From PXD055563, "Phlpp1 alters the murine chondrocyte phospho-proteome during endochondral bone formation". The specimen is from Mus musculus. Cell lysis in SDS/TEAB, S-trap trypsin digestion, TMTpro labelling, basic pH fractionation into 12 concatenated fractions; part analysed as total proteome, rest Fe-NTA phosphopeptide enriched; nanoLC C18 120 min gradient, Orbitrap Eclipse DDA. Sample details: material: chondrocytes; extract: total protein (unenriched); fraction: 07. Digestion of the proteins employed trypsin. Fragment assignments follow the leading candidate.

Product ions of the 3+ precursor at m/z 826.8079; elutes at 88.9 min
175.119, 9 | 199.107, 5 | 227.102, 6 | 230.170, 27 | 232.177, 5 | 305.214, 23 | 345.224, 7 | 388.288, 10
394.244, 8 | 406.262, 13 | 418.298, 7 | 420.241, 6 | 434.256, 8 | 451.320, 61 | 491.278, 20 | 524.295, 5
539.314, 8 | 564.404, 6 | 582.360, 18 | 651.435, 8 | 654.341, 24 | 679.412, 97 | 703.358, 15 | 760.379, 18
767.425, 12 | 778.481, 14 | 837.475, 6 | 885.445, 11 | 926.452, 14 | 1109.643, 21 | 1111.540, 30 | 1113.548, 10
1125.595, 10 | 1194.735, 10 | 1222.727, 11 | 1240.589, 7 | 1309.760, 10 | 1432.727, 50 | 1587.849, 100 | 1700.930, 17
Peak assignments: 1587.849: b8; 679.412: y3; 451.320: y1; 305.214: cleaved tag; 1109.643: b4; 582.360: y2; 1700.930: b9; 778.481: y4; 406.262: a1; 1222.727: b5; 1309.760: b6; 1194.735: a5; 434.256: b1
Possible identities: {"[+304.2071]-EK[+304.2071]ENLSYDLVPMK[+304.2071]": "99%"}
Mods: a TMTpro tag on the N-terminus, a TMTpro tag on K2 and a TMTpro tag on K13
Elemental formula: C93[13C]21H187N19[15N]6O32S
Theoretical neutral mass: 2477.4021 Da
Intensity explained: 54%
Organism: Mus musculus
Precursor neutral mass: 2477.402 Da
Stretches of unproven order: K2-N4, Y7-D8